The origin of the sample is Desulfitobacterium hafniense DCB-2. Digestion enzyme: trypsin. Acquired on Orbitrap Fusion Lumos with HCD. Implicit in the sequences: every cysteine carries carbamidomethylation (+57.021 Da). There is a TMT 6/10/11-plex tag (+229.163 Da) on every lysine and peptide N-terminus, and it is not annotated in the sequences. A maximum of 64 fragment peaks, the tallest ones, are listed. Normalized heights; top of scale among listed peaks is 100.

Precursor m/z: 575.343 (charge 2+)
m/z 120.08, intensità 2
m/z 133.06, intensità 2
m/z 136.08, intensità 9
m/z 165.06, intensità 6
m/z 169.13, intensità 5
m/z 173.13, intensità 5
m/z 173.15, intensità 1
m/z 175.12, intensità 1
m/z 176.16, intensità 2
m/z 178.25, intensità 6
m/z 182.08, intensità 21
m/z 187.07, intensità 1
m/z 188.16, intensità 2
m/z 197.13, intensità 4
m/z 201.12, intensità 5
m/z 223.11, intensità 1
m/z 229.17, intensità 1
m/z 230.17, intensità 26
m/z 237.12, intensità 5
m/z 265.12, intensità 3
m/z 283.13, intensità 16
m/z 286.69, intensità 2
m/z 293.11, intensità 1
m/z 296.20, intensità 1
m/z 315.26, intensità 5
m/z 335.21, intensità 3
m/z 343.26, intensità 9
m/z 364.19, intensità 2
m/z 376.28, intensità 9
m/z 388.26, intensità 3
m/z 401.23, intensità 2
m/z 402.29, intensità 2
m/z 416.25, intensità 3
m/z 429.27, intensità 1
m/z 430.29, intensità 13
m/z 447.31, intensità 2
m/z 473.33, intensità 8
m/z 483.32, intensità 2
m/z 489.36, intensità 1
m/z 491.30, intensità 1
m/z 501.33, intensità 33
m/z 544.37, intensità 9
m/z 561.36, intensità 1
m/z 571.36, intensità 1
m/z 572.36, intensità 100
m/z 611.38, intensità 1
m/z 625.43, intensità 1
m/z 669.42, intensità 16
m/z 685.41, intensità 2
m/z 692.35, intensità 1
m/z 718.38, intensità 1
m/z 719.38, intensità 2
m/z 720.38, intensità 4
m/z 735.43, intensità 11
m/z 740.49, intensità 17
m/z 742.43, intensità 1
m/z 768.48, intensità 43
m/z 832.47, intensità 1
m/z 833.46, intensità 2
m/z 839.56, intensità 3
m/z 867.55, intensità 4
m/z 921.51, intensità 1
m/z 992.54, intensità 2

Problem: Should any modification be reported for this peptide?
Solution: No, none to report.

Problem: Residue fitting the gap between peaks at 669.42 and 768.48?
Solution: That is a gap of 99.06, so it matches valine (V) (residue mass 99.07).

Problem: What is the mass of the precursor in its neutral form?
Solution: The m/z less the proton mass (1.00728), all multiplied by 2, is 1148.671 Da.

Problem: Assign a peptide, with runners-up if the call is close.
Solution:
1. LSAAPVVTY (0.99)

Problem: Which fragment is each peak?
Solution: 136.08 -> Imm-Y | 169.13 -> internal PV-CO | 173.13 -> internal VT-CO | 182.08 -> y(1) | 197.13 -> internal PV | 201.12 -> internal VT | 230.17 -> tag ion | 265.12 -> y(2)-H2O | 283.13 -> y(2) | 296.20 -> internal PVV | 315.26 -> a(1) | 343.26 -> b(1) | 364.19 -> y(3)-H2O | 402.29 -> a(2) | 430.29 -> b(2) | 473.33 -> a(3) | 483.32 -> b(3)-H2O | 501.33 -> b(3) | 544.37 -> a(4) | 572.36 -> b(4) | 669.42 -> b(5) | 740.49 -> a(6) | 768.48 -> b(6) | 839.56 -> a(7) | 867.55 -> b(7)

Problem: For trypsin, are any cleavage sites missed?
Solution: There are none.